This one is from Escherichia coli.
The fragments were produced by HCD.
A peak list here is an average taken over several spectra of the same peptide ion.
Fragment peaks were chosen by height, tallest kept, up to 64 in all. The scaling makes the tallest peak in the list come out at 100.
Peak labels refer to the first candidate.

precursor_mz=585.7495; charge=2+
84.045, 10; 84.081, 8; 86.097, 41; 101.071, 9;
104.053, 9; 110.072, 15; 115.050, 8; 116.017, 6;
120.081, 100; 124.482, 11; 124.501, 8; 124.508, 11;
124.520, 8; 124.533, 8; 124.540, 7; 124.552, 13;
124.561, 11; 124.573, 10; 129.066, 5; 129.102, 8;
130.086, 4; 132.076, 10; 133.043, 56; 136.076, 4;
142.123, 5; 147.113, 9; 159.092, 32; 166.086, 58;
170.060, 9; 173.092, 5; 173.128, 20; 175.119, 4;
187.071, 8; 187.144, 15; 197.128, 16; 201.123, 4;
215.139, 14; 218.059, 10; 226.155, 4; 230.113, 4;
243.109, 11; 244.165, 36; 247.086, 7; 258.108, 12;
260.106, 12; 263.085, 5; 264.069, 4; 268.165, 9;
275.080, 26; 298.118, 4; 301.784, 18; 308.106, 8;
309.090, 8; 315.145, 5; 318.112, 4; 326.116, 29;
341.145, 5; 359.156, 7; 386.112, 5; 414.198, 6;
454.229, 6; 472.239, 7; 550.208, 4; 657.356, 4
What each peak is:
166.09 y1
326.12 y2
215.14 b2
472.24 b5
308.11 y2-H2O
197.13 b2-H2O
268.17 b3-H2O
454.23 b5-H2O
187.14 a2
230.11 int(TAG)
243.11 int(QGG)
258.11 int(AGE)
275.08 int(GGC(+57.02))
318.11 int(GEM)
359.16 int(TAGE)
84.05 Imm-E-H2O
86.10 Imm-L/I
101.07 Imm-Q
104.05 Imm-M
120.08 Imm-F
133.04 Imm-C(cam)
Best match: LTAGEMQGGC(+57.02)F, probability 90%
Modified residues: carbamidomethylation on C10 | Elemental formula: C48H75N13O17S2 | Intensity explained: 54% | Backbone bonds with an ion: 4 of 10 | Protein: Dihydrolipoyllysine-residue acetyltransferase component of pyruvate dehydrogenase complex (aceF, P06959) | Location: 538-548 | Species: Escherichia coli | Order not shown by the fragments: L1-T2, A3-E5, M6-G9